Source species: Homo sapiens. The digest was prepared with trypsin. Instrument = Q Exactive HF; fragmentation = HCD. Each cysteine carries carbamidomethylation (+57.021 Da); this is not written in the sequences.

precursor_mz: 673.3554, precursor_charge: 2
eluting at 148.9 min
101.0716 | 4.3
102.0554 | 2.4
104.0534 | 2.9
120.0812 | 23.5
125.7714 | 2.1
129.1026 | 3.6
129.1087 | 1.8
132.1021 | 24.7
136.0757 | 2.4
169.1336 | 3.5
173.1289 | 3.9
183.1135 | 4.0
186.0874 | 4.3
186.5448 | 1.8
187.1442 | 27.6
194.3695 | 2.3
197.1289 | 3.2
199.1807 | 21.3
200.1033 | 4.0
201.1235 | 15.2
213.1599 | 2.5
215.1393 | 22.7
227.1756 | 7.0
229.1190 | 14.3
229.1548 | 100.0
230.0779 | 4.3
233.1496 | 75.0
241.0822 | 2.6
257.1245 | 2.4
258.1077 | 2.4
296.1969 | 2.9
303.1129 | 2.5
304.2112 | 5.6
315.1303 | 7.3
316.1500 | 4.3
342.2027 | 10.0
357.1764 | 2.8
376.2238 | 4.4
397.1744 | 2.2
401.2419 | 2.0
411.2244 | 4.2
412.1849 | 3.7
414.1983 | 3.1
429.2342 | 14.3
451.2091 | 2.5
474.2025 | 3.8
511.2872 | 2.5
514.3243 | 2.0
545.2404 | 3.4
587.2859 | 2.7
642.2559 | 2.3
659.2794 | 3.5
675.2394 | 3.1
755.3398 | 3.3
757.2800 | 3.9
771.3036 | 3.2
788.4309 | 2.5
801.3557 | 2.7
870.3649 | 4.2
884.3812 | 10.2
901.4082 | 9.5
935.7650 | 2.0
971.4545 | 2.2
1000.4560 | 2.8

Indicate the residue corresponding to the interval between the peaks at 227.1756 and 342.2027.
Gap of 115.0271 observed, consistent with residue mass 115.0269 for aspartate (D).

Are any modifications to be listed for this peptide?
The answer is no.

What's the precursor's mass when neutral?
Mass (neutral) 1344.696 Da, computed as (m/z − 1.00728) × 2.

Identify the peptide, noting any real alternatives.
IIDNMGQEVITL (0.99)

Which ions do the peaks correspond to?
101.0716,imm(Q)
102.0554,imm(E)
104.0534,imm(M)
132.1021,y1
199.1807,a2
215.1393,y2-H2O
227.1756,b2
233.1496,y2
303.1129,internal NMG
315.1303,internal GQE
342.2027,b3
357.1764,internal QEV
414.1983,internal GQEV
474.2025,internal IDNM
587.2859,b5
755.3398,b7-NH3
884.3812,b8-NH3
901.4082,b8

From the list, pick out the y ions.
y1 and y2.

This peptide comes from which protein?
Phospholipid scramblase 1 (PLSCR1, O15162), residues 164 to 175.

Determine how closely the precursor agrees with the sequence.
The calculated value is m/z 673.3552, and the resulting error is +0.3 ppm.

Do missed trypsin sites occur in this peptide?
There are none.